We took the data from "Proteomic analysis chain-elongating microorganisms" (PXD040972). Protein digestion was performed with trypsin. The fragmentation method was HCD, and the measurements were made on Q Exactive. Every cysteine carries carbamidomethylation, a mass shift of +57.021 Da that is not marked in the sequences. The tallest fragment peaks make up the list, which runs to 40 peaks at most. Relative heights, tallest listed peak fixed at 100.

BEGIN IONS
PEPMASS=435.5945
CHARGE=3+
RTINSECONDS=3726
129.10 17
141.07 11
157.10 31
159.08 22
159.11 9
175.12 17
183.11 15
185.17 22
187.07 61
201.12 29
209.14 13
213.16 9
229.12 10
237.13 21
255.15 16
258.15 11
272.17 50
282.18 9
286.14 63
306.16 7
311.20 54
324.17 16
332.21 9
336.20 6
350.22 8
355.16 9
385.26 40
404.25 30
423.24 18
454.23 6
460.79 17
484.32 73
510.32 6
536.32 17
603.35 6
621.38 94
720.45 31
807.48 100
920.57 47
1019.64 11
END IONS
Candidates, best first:
1. VGEVISVHVIPR [probable, 95%]
Mods: none
Molecular formula: C59H101N17O16
Monoisotopic mass: 1303.7612 Da
Backbone bonds with an ion: 11 of 11
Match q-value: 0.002
Precursor neutral mass: 1303.762 Da
Residues the ladder does not order: none
Peaks accounted for: 175.12 = y1, 272.17 = y2, 385.26 = y3, 484.32 = y4, 621.38 = y5, 311.20 = y5++, 720.45 = y6, 807.48 = y7, 404.25 = y7++, 920.57 = y8, 460.79 = y8++, 1019.64 = y9, 510.32 = y9++, 603.35 = y11++, 157.10 = b2, 286.14 = b3, 255.15 = y2-NH3, 129.10 = a2, 258.15 = a3, 159.08 = internal GE-CO, 183.11 = internal IS-H2O, 185.17 = internal VI-CO, 187.07 = internal GE, 201.12 = internal IS, 209.14 = internal VH-CO, 213.16 = internal VI, 229.12 = internal EV, 237.13 = internal VH, 306.16 = internal SVH-H2O, 324.17 = internal SVH, 350.22 = internal HVI, 423.24 = internal SVHV